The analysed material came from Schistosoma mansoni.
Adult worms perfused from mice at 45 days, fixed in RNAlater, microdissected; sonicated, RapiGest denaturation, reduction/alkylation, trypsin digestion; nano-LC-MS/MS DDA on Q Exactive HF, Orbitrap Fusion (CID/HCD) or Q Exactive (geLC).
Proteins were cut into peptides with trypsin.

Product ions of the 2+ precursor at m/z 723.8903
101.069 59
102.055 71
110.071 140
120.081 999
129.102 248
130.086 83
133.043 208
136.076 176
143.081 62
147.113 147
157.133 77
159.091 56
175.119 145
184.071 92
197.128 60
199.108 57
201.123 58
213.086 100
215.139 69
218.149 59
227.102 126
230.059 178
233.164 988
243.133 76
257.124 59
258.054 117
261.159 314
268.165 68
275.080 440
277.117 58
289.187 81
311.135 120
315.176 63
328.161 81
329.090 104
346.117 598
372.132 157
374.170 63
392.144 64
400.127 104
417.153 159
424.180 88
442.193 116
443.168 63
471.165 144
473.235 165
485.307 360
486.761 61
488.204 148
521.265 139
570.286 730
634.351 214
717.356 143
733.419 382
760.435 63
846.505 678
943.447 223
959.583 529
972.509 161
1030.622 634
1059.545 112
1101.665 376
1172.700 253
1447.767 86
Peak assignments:
- 175.119: y(1)
- 521.265: y(5)
- 634.351: y(6)
- 733.419: y(7)
- 846.505: y(8)
- 959.583: y(9)
- 1030.622: y(10)
- 1101.665: y(11)
- 1172.700: y(12)
- 275.080: b(2)
- 346.117: b(3)
- 417.153: b(4)
- 258.054: b(2)-17
- 329.090: b(3)-17
- 400.127: b(4)-17
- 471.165: b(5)-17
- 133.043: a(1)
- 143.081: AA internal
- 197.128: IT-18 internal
- 215.139: IT internal
- 257.124: NAA internal
- 328.161: NAAA internal
Match: C[Carbamidomethyl]NAAAIIVITTSGR, very strong
Calculated monoisotopic mass: 1445.7660 Da | Precursor mass error: -0.0 ppm | Intensity explained: 43% | Bonds covered: 9 of 13 | Protein match: Pyruvate kinase (A0A3Q0KH21) | Position in protein: 435-448 | Protein's organism: Schistosoma mansoni | Neutral mass: 1445.766 Da
Probable co-eluting peptide: FLESPDFQPVAAK [z=2] - y(1) 147.113, y(2) 218.149, b(2) 261.159, y(3) 289.187, y(5) 485.307, y(7) 760.435, y(9) 972.509, y(10) 1059.545